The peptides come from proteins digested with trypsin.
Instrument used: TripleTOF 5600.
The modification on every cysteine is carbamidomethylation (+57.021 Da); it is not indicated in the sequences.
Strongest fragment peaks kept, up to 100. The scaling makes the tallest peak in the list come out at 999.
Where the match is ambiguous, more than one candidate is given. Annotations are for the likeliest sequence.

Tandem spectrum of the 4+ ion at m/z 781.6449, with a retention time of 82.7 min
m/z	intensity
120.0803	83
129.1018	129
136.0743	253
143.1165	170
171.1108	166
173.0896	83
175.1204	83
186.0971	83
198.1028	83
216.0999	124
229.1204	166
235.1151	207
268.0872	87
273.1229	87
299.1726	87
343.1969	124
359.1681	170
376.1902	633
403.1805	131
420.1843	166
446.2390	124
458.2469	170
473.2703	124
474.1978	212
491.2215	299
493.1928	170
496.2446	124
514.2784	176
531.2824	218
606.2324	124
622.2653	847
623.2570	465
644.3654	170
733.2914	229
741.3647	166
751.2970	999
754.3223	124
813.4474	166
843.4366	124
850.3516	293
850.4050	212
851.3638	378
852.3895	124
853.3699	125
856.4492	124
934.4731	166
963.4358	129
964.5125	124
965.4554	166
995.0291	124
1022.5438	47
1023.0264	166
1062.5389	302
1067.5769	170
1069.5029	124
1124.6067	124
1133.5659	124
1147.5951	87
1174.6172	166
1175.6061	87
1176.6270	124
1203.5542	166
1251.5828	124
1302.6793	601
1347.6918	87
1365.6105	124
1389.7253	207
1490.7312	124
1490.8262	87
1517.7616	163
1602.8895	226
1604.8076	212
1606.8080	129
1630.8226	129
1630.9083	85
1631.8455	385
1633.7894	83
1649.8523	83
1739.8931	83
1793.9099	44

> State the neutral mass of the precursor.
Mass (neutral) 3122.550 Da, computed as (m/z − 1.00728) × 4.

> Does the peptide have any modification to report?
None to report.

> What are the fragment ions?
175.1204 y1 +R
376.1902 y3 +NS
491.2215 y4 +D
622.2653 y5 +M
751.2970 y6 +E
1062.5389 y9 +VIV
1365.6105 y12 +DTS
1606.8080 y14 +IK
171.1108 b2 +AV
1174.6172 b10
1302.6793 b11 +Q
1389.7253 b12 +S
1517.7616 b13 +Q
1630.8226 b14 +I
359.1681 y3-17
474.1978 y4-17
733.2914 y6-18
1023.0264 b18-17^2
143.1165 a2
216.0999 int(QS)
229.1204 int(VE)
403.1805 int(DTSV)
493.1928 int(YEAE)
136.0743 imm. Y

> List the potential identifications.
AVYEAELRELQSQIKDTSVIVEMDNSR
Reliability: 99%

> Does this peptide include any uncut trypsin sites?
2, after R8 and K15.

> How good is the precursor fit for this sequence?
The calculated m/z comes out at 781.6461, for an error of -1.6 ppm.

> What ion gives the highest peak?
What appears at m/z 751.2970 is y6, namely the last 6 residues (EMDNSR), charge 1+.

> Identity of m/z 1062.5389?
The identity of the m/z 1062.5389 peak is y9: the last 9 residues (VIVEMDNSR), charge 1+.